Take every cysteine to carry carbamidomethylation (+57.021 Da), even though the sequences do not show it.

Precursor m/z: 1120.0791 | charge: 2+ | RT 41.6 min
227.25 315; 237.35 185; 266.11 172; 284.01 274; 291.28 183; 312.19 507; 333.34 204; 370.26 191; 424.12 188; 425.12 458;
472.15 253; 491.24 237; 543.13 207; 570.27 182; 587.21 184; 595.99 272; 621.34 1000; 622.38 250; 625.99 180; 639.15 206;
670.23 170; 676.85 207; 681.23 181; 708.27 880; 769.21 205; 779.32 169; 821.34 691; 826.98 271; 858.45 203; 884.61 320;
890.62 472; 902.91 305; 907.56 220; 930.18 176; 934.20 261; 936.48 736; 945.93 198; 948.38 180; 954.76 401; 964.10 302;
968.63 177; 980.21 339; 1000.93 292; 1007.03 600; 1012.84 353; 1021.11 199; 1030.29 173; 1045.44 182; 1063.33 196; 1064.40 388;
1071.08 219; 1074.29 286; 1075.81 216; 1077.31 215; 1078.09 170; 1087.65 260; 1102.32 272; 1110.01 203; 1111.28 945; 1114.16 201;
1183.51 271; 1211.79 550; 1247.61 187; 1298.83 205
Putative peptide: LLSQQQADGSFQDLSPVIHR
Conf.: 99%
Modified residues: none
Molecular formula: C97H155N29O32
Calculated mass: 2238.1393 Da
Precursor error: +1.9 ppm
Share of listed intensity explained: 45%
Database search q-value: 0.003
From protein: Complement C4-B (C4B, P0C0L5)
Location: 1107-1126
Protein's organism: Homo sapiens
Order taken from the database: S3-Q5, Q6-A7, P16-V17, H19-R20
Marked peaks:
312.19: y2
425.12: y3
621.34: y5
708.27: y6
821.34: y7
936.48: y8
1064.40: y9
1211.79: y10
1298.83: y11
1007.03: y18++
227.25: b2
570.27: b5
769.21: b7
884.61: b8
424.12: b4-H2O
681.23: b6-NH3
670.23: a6
1111.28: prec-H2O++
622.38: y5 isotope

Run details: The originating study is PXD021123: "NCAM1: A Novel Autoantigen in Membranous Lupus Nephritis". The biological source of the sample is Homo sapiens. Protein digestion was performed with trypsin. The instrument in this experiment was Orbitrap Fusion Lumos; ions were fragmented by HCD. Fragment m/z values are accurate only to about 0.5.